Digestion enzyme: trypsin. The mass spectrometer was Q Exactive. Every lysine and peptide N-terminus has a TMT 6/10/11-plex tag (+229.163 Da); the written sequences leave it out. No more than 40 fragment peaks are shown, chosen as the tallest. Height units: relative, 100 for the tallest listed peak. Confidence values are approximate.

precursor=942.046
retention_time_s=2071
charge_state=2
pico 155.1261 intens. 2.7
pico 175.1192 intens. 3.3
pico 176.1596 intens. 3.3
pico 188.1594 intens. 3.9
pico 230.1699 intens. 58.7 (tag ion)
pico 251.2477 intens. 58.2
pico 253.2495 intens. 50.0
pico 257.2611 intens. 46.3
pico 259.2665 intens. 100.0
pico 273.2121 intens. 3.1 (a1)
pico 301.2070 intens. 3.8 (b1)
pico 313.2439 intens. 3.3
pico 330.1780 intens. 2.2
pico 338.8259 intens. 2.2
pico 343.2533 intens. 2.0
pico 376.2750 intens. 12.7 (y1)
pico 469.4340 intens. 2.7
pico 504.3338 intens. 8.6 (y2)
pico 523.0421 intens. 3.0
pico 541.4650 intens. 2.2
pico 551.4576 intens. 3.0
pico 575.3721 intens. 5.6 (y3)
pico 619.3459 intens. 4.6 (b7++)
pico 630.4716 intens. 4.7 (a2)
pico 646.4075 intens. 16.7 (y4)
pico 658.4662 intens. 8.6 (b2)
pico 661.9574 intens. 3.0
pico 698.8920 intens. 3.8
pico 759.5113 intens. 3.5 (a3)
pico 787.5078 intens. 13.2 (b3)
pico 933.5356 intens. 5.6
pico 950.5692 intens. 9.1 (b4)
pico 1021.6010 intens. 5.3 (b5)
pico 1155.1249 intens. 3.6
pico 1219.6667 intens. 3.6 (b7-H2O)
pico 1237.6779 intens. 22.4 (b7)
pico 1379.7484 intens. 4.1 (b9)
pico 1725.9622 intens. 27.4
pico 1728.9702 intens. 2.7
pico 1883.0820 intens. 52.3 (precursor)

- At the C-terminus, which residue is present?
  Lysine (K).

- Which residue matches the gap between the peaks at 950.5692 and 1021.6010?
  Taking the difference yields 71.0318, in agreement with alanine (A), residue mass 71.0371.

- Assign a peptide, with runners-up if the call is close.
  AKEYATDAAQK, probability 0.99

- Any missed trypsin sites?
  1, C-terminal to K2.